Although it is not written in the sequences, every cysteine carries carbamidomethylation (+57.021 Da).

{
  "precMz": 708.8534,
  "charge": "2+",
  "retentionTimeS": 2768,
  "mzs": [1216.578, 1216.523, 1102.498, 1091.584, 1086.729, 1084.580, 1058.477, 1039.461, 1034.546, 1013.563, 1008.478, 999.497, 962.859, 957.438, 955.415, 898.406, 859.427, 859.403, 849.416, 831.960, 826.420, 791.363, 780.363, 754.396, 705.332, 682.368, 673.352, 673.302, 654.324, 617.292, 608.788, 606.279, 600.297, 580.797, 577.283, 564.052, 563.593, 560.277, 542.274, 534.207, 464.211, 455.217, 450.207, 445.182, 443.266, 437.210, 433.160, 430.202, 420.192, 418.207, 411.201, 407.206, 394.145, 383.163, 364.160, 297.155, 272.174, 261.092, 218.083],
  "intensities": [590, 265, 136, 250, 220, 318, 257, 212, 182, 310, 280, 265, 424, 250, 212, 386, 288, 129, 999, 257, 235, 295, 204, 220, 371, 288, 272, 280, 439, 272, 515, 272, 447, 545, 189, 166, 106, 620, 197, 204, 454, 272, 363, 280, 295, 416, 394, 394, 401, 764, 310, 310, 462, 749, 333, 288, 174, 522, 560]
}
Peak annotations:
- 418.21: y4
- 560.28: y6
- 673.30: b6
- 859.43: y9
- 999.50: b10
ID: TDDLIDALAADAGR
Est. probability: 70%
Other possibilities: n/a

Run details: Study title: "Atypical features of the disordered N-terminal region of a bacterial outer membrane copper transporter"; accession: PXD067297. The analysed material came from Caulobacter vibrioides NA1000. Sample conditions: strain: NA1000; medium: PYE. The enzyme used for digestion was trypsin. The experiment used timsTOF Pro as its mass spectrometer.